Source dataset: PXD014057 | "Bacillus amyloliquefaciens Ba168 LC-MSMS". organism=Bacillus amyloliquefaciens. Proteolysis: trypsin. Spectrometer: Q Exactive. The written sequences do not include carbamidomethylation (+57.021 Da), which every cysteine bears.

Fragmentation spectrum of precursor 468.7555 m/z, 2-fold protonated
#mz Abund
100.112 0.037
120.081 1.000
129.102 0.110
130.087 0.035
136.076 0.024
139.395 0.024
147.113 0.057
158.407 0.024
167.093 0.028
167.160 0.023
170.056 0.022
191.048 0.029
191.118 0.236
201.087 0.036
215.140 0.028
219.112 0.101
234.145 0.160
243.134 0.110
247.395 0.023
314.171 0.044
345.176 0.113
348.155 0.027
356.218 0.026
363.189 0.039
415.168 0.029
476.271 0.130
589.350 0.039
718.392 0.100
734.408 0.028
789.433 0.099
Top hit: FAEIIESK (99%)
Formula: C43H69N9O14
Calculated monoisotopic mass: 935.4964 Da
Mass error: +0.1 ppm
Intensity explained: 90%
Cleavages seen: 7 of 7
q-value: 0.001
Protein: Cytochrome P450 (PV946_10310, A0AAP3YFF8)
Position in protein: 196-203
Cleavage: one end was not made by the enzyme
Residues whose order the peaks leave open: none
Peaks accounted for:
imm F 120.081
y1-H2O 129.102
y1-NH3 130.087
y1 147.113
a2 191.118
internal-AE 201.087
internal-EI-CO 215.140
b2 219.112
y2 234.145
internal-EI 243.134
internal-AEI 314.171
y3-H2O 345.176
b3 348.155
internal-EII 356.218
y3 363.189
y4 476.271
y5 589.350
y6 718.392
y7 789.433